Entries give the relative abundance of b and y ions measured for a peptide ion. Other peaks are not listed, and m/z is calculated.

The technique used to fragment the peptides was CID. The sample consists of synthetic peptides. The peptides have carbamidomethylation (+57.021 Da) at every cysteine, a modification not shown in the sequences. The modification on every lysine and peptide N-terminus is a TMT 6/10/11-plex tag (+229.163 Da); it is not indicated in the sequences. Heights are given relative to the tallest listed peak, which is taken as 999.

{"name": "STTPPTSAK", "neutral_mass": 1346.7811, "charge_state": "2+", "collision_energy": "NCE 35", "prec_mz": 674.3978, "mz": [1031.593, 972.520, 930.546, 901.483, 829.498, 814.451, 732.445, 635.393, 616.350, 534.345, 519.298, 516.300, 447.313, 418.250, 415.253, 376.276, 366.726, 317.202], "intensity": [70, 50, 110, 40, 999, 20, 130, 90, 50, 60, 549, 10, 90, 130, 130, 150, 70, 80], "ion": ["y8", "b8", "y7", "b7", "y6", "b6", "y5", "y4", "b4", "y3", "b3", "y8^2", "y2", "b2", "y6^2", "y1", "y5^2", "b1"]}

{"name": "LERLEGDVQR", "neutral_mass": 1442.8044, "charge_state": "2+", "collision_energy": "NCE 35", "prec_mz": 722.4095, "mz": [1269.700, 1141.641, 1042.573, 972.522, 927.546, 870.525, 816.421, 741.482, 703.337, 635.354, 628.398, 574.294, 571.324, 551.286, 521.790, 517.273, 486.765, 472.297, 435.766, 402.246, 343.254, 303.178], "intensity": [140, 40, 999, 60, 30, 260, 100, 30, 40, 190, 80, 280, 60, 20, 390, 20, 130, 130, 20, 829, 40, 20], "ion": ["b9", "b8", "b7", "y8", "b6", "b5", "y7", "b4", "y6", "b9^2", "b3", "y5", "b8^2", "y9^2", "b7^2", "y4", "y8^2", "b2", "b5^2", "y3", "b1", "y2"]}

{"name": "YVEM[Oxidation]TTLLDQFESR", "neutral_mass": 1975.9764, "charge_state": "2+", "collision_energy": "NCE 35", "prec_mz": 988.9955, "mz": [1311.670, 1209.611, 1196.643, 1108.563, 1007.516, 894.432, 781.348, 666.321, 621.345, 492.302, 393.234], "intensity": [555, 111, 111, 222, 111, 111, 111, 999, 333, 222, 222], "ion": ["b9", "y10", "b8", "y9", "y8", "y7", "y6", "y5", "b3", "b2", "b1"]}

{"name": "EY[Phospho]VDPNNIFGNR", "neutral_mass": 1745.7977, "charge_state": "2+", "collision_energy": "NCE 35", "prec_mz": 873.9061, "mz": [1572.693, 1401.629, 1254.561, 1141.476, 1046.501, 1027.433, 931.474, 913.391, 834.422, 816.338, 720.379, 701.311, 606.336, 602.242, 493.252, 359.213], "intensity": [10, 20, 30, 20, 30, 10, 979, 40, 110, 999, 20, 30, 10, 20, 30, 10], "ion": ["b11", "b9", "b8", "b7", "y9", "b6", "y8", "b5", "y7", "b4", "y6", "b3", "y5", "b2", "y4", "b1"]}

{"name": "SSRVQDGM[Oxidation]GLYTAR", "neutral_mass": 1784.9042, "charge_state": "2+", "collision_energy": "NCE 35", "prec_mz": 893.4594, "mz": [1611.800, 1163.568, 999.456, 902.489, 884.429, 806.404, 787.462, 770.885, 680.373, 659.404, 560.335], "intensity": [20, 10, 10, 999, 509, 30, 50, 10, 10, 10, 20], "ion": ["b13", "b9", "y9", "b6", "y8", "b13^2", "b5", "b12^2", "y6", "b4", "b3"]}

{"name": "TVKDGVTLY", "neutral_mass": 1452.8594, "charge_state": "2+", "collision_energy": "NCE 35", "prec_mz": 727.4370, "mz": [1123.656, 1058.661, 1024.588, 959.593, 902.571, 787.544, 636.900, 580.358, 529.834, 480.300, 451.789, 430.286, 331.218], "intensity": [30, 60, 30, 10, 60, 30, 460, 410, 280, 70, 999, 40, 30], "ion": ["y8", "b6", "y7", "b5", "b4", "b3", "b8^2", "b7^2", "b6^2", "b5^2", "b4^2", "b2", "b1"]}

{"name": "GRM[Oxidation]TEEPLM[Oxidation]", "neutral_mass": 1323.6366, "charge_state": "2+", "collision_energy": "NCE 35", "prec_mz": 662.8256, "mz": [1159.598, 949.461, 820.418, 590.328, 580.303, 523.761, 475.234, 443.293, 410.713, 376.190, 279.137], "intensity": [143, 571, 143, 214, 999, 214, 714, 571, 71, 571, 71], "ion": ["b8", "b6", "b5", "b3", "b8^2", "b7^2", "b6^2", "b2", "b5^2", "y3", "y2"]}

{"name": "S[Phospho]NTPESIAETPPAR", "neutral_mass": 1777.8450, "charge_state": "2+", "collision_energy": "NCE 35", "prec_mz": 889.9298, "mz": [1604.741, 1533.703, 1436.651, 1382.691, 1339.598, 1268.648, 1238.550, 1167.600, 1109.508, 1070.548, 1038.471, 941.505, 925.387, 854.473, 838.355, 741.389, 709.312, 691.849, 670.352, 612.259, 584.304, 541.309, 535.777, 511.211, 471.256, 440.262, 427.740, 397.169, 343.209], "intensity": [110, 20, 40, 230, 130, 110, 310, 999, 130, 70, 50, 370, 40, 639, 280, 390, 60, 50, 230, 100, 90, 619, 10, 50, 70, 589, 20, 130, 60], "ion": ["b13", "b12", "b11", "y13", "b10", "y12", "b9", "y11", "b8", "y10", "b7", "y9", "b6", "y8", "b5", "y7", "b4", "y13^2", "y6", "b3", "y11^2", "y5", "y10^2", "b2", "y9^2", "y4", "y8^2", "b1", "y3"]}

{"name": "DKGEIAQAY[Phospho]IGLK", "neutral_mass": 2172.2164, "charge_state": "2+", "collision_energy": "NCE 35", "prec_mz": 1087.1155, "mz": [1829.034, 1797.955, 1684.871, 1627.850, 1514.766, 1471.776, 1414.754, 1285.712, 1271.736, 1200.699, 1172.628, 1072.640, 1001.603, 973.532, 915.021, 902.495, 899.481, 888.519, 842.939, 814.428, 759.477, 757.886, 702.455, 659.465, 636.372, 600.853, 546.381, 489.360, 376.276, 345.197], "intensity": [70, 70, 20, 80, 50, 70, 10, 120, 100, 160, 210, 100, 300, 200, 999, 100, 30, 250, 30, 20, 70, 20, 90, 120, 30, 20, 240, 60, 150, 60], "ion": ["y12", "b12", "b11", "b10", "b9", "y11", "y10", "y9", "b8", "b7", "y8", "b6", "b5", "y6", "y12^2", "y5", "b12^2", "b4", "b11^2", "b10^2", "b3", "b9^2", "b2", "y4", "b8^2", "b7^2", "y3", "y2", "y1", "b1"]}

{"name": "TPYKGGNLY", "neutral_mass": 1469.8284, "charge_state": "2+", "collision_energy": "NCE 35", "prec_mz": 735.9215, "mz": [1140.625, 1062.635, 1043.572, 948.592, 880.509, 645.385, 591.334, 588.843, 570.816, 531.821, 503.310, 474.800, 466.230, 331.218], "intensity": [999, 10, 40, 20, 90, 609, 40, 859, 190, 60, 50, 120, 50, 350], "ion": ["y8", "b6", "y7", "b4", "y6", "b8^2", "b3", "b7^2", "y8^2", "b6^2", "b5^2", "b4^2", "y4", "b1"]}

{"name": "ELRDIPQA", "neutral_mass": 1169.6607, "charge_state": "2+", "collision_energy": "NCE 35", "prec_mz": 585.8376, "mz": [856.509, 812.462, 743.425, 699.378, 628.398, 543.277, 541.314, 477.285, 472.297, 428.250, 406.735, 372.216, 359.213, 315.166, 218.114], "intensity": [220, 200, 699, 40, 40, 40, 669, 150, 60, 460, 30, 999, 150, 390, 30], "ion": ["b5", "y7", "b4", "y6", "b3", "y5", "b7^2", "b6^2", "b2", "y4", "y7^2", "b4^2", "b1", "y3", "y2"]}

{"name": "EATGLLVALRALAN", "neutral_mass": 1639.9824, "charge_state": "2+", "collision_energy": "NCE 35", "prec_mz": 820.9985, "mz": [1324.815, 1282.784, 1253.778, 1211.747, 1110.699, 1097.677, 1053.678, 984.593, 940.594, 913.556, 827.510, 814.487, 754.972, 728.441, 719.453, 701.403, 662.911, 657.404, 627.393, 588.319, 544.320, 531.298, 527.343, 470.801, 430.250, 414.259, 359.213], "intensity": [20, 120, 20, 80, 90, 60, 40, 130, 80, 210, 30, 130, 999, 210, 509, 320, 210, 80, 300, 110, 70, 90, 70, 20, 120, 10, 130], "ion": ["b11", "y13", "b10", "y12", "y11", "b9", "y10", "b8", "y9", "b7", "y8", "b6", "b13^2", "y7", "b12^2", "b5", "b11^2", "y6", "b10^2", "b4", "y5", "b3", "y10^2", "y9^2", "b2", "y8^2", "b1"]}

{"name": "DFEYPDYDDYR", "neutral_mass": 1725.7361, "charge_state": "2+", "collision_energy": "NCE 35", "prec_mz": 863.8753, "mz": [1552.632, 1389.568, 1382.554, 1274.542, 1235.485, 1159.515, 1106.443, 996.451, 943.379, 846.326, 784.371, 731.299, 621.308, 568.236, 492.266, 453.209, 345.197, 338.182], "intensity": [50, 999, 110, 280, 40, 40, 260, 849, 220, 100, 490, 779, 509, 20, 90, 160, 150, 909], "ion": ["b10", "b9", "y10", "b8", "y9", "b7", "y8", "b6", "y7", "y6", "b4", "y5", "b3", "y4", "b2", "y3", "b1", "y2"]}

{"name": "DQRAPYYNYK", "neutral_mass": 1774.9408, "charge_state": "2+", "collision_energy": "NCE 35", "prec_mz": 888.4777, "mz": [1431.758, 1400.680, 1237.616, 1147.599, 1123.573, 1076.561, 816.445, 716.383, 700.843, 700.394, 653.382, 629.357, 619.312, 539.339, 473.256, 376.276, 345.197], "intensity": [30, 10, 10, 60, 10, 60, 40, 999, 10, 30, 30, 30, 10, 20, 20, 40, 30], "ion": ["y9", "b9", "b8", "y7", "b7", "y6", "y4", "y9^2", "b9^2", "b4", "y3", "b3", "b8^2", "y2", "b2", "y1", "b1"]}